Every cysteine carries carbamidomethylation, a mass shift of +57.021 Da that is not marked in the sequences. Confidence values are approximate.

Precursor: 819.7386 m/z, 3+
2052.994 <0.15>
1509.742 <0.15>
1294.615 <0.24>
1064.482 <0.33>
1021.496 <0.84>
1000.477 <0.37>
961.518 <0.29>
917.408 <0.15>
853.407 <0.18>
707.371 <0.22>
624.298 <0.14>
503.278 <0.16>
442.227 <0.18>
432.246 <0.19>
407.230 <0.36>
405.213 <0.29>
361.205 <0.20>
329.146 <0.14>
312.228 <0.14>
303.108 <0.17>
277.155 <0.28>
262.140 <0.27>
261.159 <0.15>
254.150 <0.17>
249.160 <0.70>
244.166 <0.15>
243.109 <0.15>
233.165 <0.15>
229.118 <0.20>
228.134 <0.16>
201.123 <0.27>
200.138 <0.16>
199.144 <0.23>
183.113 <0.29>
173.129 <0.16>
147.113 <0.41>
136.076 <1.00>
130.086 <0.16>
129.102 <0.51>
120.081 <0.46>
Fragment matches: 147.113 = y1, 262.140 = y2, 361.205 = y3, 432.246 = y4, 707.371 = y6, 1294.615 = y11, 1509.742 = y13, 2052.994 = y18, 277.155 = b2, 405.213 = b3, 129.102 = y1-H2O, 130.086 = y1-NH3, 249.160 = a2, 173.129 = int(IS-CO), 183.113 = int(IS-H2O), 200.138 = int(QV-CO), 201.123 = int(IS), 228.134 = int(QV), 229.118 = int(VE), 233.165 = int(IF-CO), 261.159 = int(IF), 120.081 = immonium F, 136.076 = immonium Y
Proposed peptide: YLQVEISDSKTEDEIFQAVDK
Probability: 0.90
Other candidates: -
Mods: none | Molecular formula: C108H169N25O40 | Theoretical neutral mass: 2456.1959 Da | Precursor error: -0.8 ppm | Explained intensity: 62% | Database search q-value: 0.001 | Observed mass: 2456.194 Da | Peptide ends: one end was not made by the enzyme | Order not fixed by the main ion series: Y1-L2, V4-D8, S9-K10, T11-I15, F16-Q17

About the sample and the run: The study's record names Spodoptera frugiperda and Trichoplusia ni. Protease for the digest: trypsin. The peak lists were processed by MaxQuant, which moves fragments of known charge to their 1+ m/z.